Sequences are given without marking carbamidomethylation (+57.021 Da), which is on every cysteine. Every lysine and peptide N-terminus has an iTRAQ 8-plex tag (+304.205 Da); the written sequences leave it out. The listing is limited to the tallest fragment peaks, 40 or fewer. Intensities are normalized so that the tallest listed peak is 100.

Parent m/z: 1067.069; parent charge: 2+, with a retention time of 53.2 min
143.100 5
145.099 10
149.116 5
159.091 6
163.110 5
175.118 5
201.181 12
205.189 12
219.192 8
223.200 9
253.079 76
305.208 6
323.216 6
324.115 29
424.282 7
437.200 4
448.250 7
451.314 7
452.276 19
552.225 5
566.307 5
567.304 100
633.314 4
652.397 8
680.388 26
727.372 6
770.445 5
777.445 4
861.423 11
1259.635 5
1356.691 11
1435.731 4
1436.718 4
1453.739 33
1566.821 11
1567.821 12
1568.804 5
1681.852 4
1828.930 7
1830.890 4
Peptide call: FDLPPGVLEHFETATR - 0.99
Modifications: only the fixed ones
Molecular formula: C91[13C]7H149N24[15N]O28
Intensity explained: 54%
Bonds covered: 8 of 15
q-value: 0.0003
Precursor neutral mass: 2132.123 Da
Peaks accounted for: 175.118 is y1 | 448.250 is y4 | 861.423 is y7 | 1259.635 is y11 | 1356.691 is y12 | 1453.739 is y13 | 727.372 is y13^2+ | 1566.821 is y14 | 1681.852 is y15 | 452.276 is b1 | 567.304 is b2 | 680.388 is b3 | 777.445 is b4 | 1435.731 is y13-H2O | 1436.718 is y13-NH3 | 424.282 is a1 | 652.397 is a3 | 1567.821 is y14 iso1

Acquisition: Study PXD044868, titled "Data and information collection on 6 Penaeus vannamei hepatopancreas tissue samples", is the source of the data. This one is from Penaeus vannamei. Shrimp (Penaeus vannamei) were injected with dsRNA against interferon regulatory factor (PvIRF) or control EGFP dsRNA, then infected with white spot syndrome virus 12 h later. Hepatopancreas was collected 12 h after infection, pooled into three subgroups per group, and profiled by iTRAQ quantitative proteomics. Sample conditions: material: hepatopancreas; treatment: white spot syndrome virus infection; time: 12 h post infection. The digesting enzyme was trypsin. MS instrument: Q Exactive HF.